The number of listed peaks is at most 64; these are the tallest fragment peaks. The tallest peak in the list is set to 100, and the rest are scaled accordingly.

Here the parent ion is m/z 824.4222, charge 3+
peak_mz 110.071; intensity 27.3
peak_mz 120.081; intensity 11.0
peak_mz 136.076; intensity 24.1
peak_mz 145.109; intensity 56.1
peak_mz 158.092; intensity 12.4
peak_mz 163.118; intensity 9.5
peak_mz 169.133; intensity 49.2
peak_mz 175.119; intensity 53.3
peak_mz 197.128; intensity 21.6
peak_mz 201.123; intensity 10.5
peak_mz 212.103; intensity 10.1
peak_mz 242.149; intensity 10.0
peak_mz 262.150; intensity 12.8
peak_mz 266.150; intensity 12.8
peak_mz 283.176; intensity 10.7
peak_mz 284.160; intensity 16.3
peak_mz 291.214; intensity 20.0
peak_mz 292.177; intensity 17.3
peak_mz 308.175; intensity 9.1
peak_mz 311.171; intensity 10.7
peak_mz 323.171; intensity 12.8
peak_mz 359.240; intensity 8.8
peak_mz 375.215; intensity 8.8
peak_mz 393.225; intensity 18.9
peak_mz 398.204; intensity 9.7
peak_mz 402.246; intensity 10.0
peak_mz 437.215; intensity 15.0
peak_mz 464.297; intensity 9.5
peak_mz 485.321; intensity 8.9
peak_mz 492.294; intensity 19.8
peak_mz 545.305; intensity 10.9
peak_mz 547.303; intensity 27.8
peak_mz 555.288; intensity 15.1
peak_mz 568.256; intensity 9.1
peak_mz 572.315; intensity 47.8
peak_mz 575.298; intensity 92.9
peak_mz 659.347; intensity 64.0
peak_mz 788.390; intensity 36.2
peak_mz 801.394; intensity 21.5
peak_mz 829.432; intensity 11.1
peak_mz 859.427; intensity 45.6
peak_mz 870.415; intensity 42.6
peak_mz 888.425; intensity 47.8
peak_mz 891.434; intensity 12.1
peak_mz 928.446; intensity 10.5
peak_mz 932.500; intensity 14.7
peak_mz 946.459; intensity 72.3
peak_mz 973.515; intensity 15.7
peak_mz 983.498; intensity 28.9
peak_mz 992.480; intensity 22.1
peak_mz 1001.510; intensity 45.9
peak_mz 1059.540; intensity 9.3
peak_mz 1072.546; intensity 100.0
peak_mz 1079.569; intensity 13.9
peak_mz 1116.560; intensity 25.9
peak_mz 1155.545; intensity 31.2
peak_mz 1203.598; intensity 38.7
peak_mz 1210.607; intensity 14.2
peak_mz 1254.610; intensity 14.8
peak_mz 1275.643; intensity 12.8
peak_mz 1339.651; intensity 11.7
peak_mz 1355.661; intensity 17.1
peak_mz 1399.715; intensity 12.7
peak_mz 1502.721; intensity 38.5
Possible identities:
1. [Acetyl]-MEK[iTRAQ4plex]PESLAPVSGLSAESPGGVSR | 99%
PTMs: acetylation on the N-terminus and an iTRAQ 4-plex tag on K3
Chemical formula: C102[13C]3H175N28[15N]O37S
Mass error: -1.9 ppm
Order taken from the database: M1-K3, P4-E5, P9-V10, P18-V21
Assigned peaks: 1072.55: b8 | 575.30: b3 | 946.46: y10 | 659.35: y7 | 145.11: intact tag | 175.12: y1 | 169.13: int. PV-CO | 572.32: y6 | 888.43: b6 | 1001.51: b7 | 859.43: y9 | 870.42: b6-H2O | 1203.60: y13 | 788.39: y8 | 983.50: b7-H2O | 547.30: a3 | 1116.56: y12 | 197.13: int. PV | 801.39: b5 | 284.16: int. PVS | 973.52: a7 | 555.29: y6-NH3 | 262.15: y2 | 266.15: int. PVS-H2O | 1399.72: y15 | 158.09: y1-NH3 | 311.17: int. PGGV | 928.45: y10-H2O | 201.12: int. SL | 212.10: int. PGG | 402.25: int. EK[iTRAQ4plex] | 398.20: int. PGGVS | 1059.54: y11

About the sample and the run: Source organism: Mus musculus. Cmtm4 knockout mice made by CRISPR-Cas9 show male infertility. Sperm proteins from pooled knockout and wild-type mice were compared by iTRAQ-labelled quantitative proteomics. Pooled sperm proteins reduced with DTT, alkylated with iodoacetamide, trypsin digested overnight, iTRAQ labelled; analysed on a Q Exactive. Experimental condition: material: sperm; itraq mix: Cmtm4 knockout and wild type. enzyme=trypsin. Source instrument: Q Exactive.